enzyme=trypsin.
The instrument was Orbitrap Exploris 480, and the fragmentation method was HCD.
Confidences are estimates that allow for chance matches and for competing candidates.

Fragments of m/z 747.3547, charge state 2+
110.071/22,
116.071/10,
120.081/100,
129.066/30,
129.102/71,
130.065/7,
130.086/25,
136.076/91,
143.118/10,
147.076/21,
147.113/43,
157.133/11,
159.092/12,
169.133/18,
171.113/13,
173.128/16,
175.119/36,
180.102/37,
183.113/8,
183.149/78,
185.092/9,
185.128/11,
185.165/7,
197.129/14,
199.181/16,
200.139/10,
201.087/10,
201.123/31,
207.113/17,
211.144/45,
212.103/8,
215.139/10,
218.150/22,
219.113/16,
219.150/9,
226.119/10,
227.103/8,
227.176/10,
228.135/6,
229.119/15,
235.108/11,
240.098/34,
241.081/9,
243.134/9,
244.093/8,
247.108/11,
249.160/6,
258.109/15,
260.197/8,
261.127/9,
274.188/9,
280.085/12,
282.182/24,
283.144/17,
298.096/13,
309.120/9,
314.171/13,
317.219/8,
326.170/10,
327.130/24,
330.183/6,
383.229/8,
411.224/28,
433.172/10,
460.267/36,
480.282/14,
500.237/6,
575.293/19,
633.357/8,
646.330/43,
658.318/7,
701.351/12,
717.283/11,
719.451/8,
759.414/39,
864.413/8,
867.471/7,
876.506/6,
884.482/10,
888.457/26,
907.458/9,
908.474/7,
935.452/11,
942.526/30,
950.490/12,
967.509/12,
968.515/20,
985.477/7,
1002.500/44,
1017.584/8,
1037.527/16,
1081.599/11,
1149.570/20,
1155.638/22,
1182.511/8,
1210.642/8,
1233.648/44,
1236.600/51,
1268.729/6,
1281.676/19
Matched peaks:
175.119 y1 +R
274.188 y2 +V
460.267 y3 +W
575.293 y4 +D
646.330 y5 +A
759.414 y6 +L
888.457 y7 +E
1002.500 y8 +N
1149.570 y9 +F
1236.600 y10 +S
258.109 b2 +EQ
985.477 y8-NH3
240.098 b2-H2O
241.081 b2-NH3
327.130 b3-H2O
717.283 b6-H2O
314.171 internal-ELA
120.081 imm F
159.092 imm W
Top candidate: EQSFNELADWVR
Assignment confidence: 99%
PTMs: none | Elemental formula: C66H96N18O22 | Calculated mass: 1492.6947 Da | Error: +0.1 ppm | Bond coverage: 10 of 11 | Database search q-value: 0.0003